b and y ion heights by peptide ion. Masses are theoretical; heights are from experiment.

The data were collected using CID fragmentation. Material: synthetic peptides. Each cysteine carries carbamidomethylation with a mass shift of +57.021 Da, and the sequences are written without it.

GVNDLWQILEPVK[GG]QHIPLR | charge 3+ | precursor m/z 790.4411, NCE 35
<pre>
271.1401 <10> (b3)
382.2323 <10> (y6^2)
385.2558 <130> (y3)
386.1670 <60> (b4)
498.3398 <70> (y4)
499.2511 <140> (b5)
503.3012 <60> (y7^2)
601.3618 <350> (y9^2)
635.3987 <60> (y5)
665.8831 <350> (y10^2)
685.3304 <140> (b6)
722.4252 <709> (y11^2)
763.4573 <60> (y6)
778.9672 <709> (y12^2)
813.3890 <60> (b7)
842.9965 <689> (y13^2)
867.9623 <20> (b14^2)
926.4730 <110> (b8)
936.4918 <999> (b15^2)
993.0338 <190> (b16^2)
1005.5952 <40> (y7)
1039.5571 <80> (b9)
1041.5602 <30> (b17^2)
1050.0917 <260> (y16^2)
1098.1022 <30> (b18^2)
1104.6637 <10> (y8)
1107.1132 <130> (y17^2)
1156.6473 <20> (y18^2)
1168.5997 <70> (b10)
1201.7164 <30> (y9)
</pre>

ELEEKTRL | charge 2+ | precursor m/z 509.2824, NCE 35
<pre>
243.1339 <83> (b2)
315.1607 <166> (b5^2)
323.6978 <166> (y5^2)
388.2191 <166> (y6^2)
389.2507 <333> (y3)
443.7351 <999> (b7^2)
444.7611 <500> (y7^2)
517.3456 <333> (y4)
646.3882 <416> (y5)
775.4308 <333> (y6)
</pre>

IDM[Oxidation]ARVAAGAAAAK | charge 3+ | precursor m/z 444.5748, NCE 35
<pre>
147.1128 <30> (y1)
218.1499 <20> (y2)
229.1183 <100> (b2)
244.6450 <60> (y6^2)
280.1635 <50> (y7^2)
289.1870 <20> (y3)
302.1496 <50> (b5^2)
315.6821 <30> (y8^2)
351.6838 <110> (b6^2)
360.2242 <70> (y4)
365.2163 <30> (y9^2)
376.1537 <40> (b3)
387.2024 <220> (b7^2)
422.7209 <240> (b8^2)
431.2613 <70> (y5)
451.2317 <20> (b9^2)
478.7854 <200> (y11^2)
486.7502 <30> (b10^2)
488.2827 <330> (y6)
522.2687 <40> (b11^2)
552.3032 <629> (y12^2)
557.7873 <30> (b12^2)
559.3198 <400> (y7)
593.3058 <90> (b13^2)
603.2919 <50> (b5)
609.8166 <999> (y13^2)
630.3569 <80> (y8)
702.3604 <40> (b6)
729.4254 <20> (y9)
773.3975 <50> (b7)
844.4346 <10> (b8)
</pre>

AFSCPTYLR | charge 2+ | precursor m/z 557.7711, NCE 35
<pre>
175.1190 <16> (y1)
219.1128 <187> (b2)
288.2030 <62> (y2)
306.1448 <78> (b3)
405.2024 <109> (y6^2)
448.7184 <531> (y7^2)
451.2664 <47> (y3)
466.1755 <156> (b4)
522.2526 <94> (y8^2)
552.3140 <16> (y4)
649.3668 <999> (y5)
809.3975 <250> (y6)
827.3392 <31> (b7)
896.4294 <812> (y7)
940.4233 <31> (b8)
</pre>